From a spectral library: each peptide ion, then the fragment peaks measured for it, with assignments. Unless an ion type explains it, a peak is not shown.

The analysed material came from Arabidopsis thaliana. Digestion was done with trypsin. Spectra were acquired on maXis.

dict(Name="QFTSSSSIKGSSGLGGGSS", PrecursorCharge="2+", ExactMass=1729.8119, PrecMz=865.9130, peakList=[(1455.671, 22.2, "y(17)"), (1354.629, 16.8, "y(16)"), (1267.622, 26.3, "y(15)"), (1180.586, 27.3, "y(14)"), (1093.564, 40.0, "y(13)"), (1007.506, 23.5, "y(12)+i"), (1006.503, 22.8, "y(12)"), (893.427, 55.1, "y(11)"), (856.904, 100.0, "p-H2O^2"), (838.392, 20.9, "b(8)"), (821.384, 27.3, "b(8)-NH3"), (765.328, 35.6, "y(10)"), (747.334, 17.0, "y(10)-H2O"), (707.306, 38.4, "b(7)-H2O"), (620.265, 50.0, "b(6)-H2O"), (551.245, 22.3, "b(5)"), (534.249, 49.4, "y(7)"), (534.219, 27.9, "b(5)-NH3"), (533.236, 20.4, "b(5)-H2O"), (447.184, 14.6, "b(4)-NH3"), (377.183, 40.9, "b(3)"), (364.144, 37.3, "y(5)"), (346.135, 80.6, "y(5)-H2O"), (276.133, 52.3, "b(2)"), (248.138, 45.8, "a(2)")])
Match confidence: 0.99

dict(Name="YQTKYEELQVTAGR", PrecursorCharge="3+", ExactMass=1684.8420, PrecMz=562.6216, peakList=[(1165.578, 14.5, "y(10)"), (1055.499, 10.4, "b(8)"), (942.419, 29.1, "b(7)"), (924.409, 9.6, "b(7)-H2O"), (873.471, 7.3, "y(8)"), (856.444, 6.4, "y(8)-NH3"), (813.373, 15.8, "b(6)"), (795.376, 7.8, "b(6)-H2O"), (744.429, 12.6, "y(7)"), (727.408, 5.5, "y(7)-NH3"), (684.332, 7.0, "b(5)"), (656.336, 5.8, "a(5)"), (631.352, 61.3, "y(6)"), (614.324, 38.2, "y(6)-NH3"), (528.253, 5.6, "b(8)^2"), (504.243, 9.1, "b(4)-NH3"), (503.295, 100.0, "y(5)"), (486.272, 6.3, "y(5)-NH3"), (422.157, 17.8, "internal-YEE"), (404.225, 99.8, "y(4)"), (393.177, 11.7, "b(3)"), (387.197, 15.3, "y(4)-NH3"), (303.180, 11.8, "y(3)"), (293.115, 21.9, "internal-YE"), (292.129, 17.5, "b(2)"), (286.148, 6.4, "y(3)-NH3"), (242.147, 7.1, "internal-LQ"), (230.151, 6.5, "internal-TK"), (228.133, 5.7, "internal-QV")])
Match confidence: 0.99